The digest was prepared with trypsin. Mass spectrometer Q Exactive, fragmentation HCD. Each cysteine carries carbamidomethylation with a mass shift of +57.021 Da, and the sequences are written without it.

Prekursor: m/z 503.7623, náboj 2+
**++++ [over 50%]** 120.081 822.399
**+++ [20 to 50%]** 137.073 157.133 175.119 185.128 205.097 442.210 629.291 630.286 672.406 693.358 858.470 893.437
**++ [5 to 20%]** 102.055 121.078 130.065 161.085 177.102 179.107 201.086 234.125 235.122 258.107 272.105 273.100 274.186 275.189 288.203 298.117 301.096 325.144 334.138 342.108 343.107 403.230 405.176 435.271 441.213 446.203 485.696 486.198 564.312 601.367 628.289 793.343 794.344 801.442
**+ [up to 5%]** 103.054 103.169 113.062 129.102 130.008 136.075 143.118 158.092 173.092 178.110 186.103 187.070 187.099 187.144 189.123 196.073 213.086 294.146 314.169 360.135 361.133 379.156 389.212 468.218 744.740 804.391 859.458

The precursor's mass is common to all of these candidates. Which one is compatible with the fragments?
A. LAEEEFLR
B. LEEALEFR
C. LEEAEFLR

A, sequence LAEEEFLR. b and y ions with a match: 9 for A, 3 for B and 5 for C.

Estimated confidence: 99%
Peaks accounted for:
102.055: immonium E
120.081: immonium F
157.133: a2
158.092: y1-NH3
175.119: y1
185.128: b2
288.203: y2
314.169: b3
435.271: y3
564.312: y4
693.358: y5
804.391: y6-H2O
822.399: y6
893.437: y7